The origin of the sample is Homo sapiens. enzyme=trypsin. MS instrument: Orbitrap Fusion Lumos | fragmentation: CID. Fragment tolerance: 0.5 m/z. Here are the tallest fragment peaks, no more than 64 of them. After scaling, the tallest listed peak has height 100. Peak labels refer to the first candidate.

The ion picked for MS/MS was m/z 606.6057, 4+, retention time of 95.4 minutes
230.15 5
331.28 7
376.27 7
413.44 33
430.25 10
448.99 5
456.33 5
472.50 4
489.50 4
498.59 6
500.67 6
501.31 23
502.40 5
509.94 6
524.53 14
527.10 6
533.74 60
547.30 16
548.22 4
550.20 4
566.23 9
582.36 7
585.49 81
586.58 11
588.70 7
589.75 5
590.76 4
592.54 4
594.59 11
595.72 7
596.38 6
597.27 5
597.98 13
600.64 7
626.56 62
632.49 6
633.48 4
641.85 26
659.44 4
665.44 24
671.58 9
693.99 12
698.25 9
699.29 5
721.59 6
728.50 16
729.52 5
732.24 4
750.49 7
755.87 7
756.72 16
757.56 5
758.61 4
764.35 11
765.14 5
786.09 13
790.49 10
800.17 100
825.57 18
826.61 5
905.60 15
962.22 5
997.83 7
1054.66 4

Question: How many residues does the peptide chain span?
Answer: 20 residues in total.

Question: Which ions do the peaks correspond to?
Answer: 331.28 = y3, 430.25 = y4, 501.31 = y5, 671.58 = y7, 728.50 = y8, 825.57 = y9, 413.44 = y9 2+, 448.99 = y10 2+, 626.56 = y17 3+, 693.99 = y19 3+, 547.30 = b3, 764.35 = b10 2+, 800.17 = b11 2+, 566.23 = b12 3+, 585.49 = b13 3+, 905.60 = b14 2+, 962.22 = b15 2+, 641.85 = b15 3+, 997.83 = b16 2+, 533.74 = y12 2+ or b11 3+, 502.40 = y5 isotope, 548.22 = b3 isotope, 729.52 = y8 isotope, 826.61 = y9 isotope

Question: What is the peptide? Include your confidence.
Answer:
* (+229.16)-DSDK(+229.16)RPSLGLAPGGLAVVGR - 99%

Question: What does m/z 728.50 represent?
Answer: m/z 728.50 is due to y8, that is, the last 8 residues (GGLAVVGR), charge 1+.

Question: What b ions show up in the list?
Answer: b3, b10, b11, b12, b13, b14, b15 and b16.